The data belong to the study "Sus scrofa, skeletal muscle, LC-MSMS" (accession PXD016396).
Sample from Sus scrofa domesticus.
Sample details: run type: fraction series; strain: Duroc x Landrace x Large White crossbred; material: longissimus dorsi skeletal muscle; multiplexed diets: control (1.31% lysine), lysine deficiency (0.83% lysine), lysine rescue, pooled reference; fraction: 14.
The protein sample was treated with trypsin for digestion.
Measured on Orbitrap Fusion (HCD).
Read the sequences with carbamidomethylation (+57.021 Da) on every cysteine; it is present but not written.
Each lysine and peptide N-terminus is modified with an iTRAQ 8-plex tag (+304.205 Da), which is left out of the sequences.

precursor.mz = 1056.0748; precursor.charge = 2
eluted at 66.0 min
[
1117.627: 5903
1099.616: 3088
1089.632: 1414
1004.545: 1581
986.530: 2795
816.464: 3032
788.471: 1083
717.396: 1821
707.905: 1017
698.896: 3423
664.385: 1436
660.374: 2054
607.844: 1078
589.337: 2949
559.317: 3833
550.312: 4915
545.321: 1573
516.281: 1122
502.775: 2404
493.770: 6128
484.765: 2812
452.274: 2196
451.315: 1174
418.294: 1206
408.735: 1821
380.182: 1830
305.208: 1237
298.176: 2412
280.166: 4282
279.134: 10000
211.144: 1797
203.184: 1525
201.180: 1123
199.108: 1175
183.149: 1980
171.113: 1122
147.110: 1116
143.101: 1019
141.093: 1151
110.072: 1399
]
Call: FHAGVSTLPLSFAVTPY [0.99]
Bonds covered: 11 of 16 | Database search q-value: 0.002 | Order not shown by the fragments: F1-H2, S6-T7, F12-V14, P16-Y17
Peak assignments:
279.13 → y2
1117.63 → b8
550.31 → b8-18^2
280.17 → internal PLS-18
559.32 → b8^2
698.90 → b11-18^2
1099.62 → b8-18
816.46 → b5
589.34 → b2
986.53 → b7-18
298.18 → internal PLS
660.37 → b3
183.15 → internal LP-28
380.18 → y3
717.40 → b4
211.14 → internal LP
1004.55 → b7
664.39 → b10^2
1089.63 → a8
110.07 → imm. H
199.11 → internal TP
171.11 → internal AV
516.28 → internal PLSFA
788.47 → a5
607.84 → b9^2
707.91 → b11^2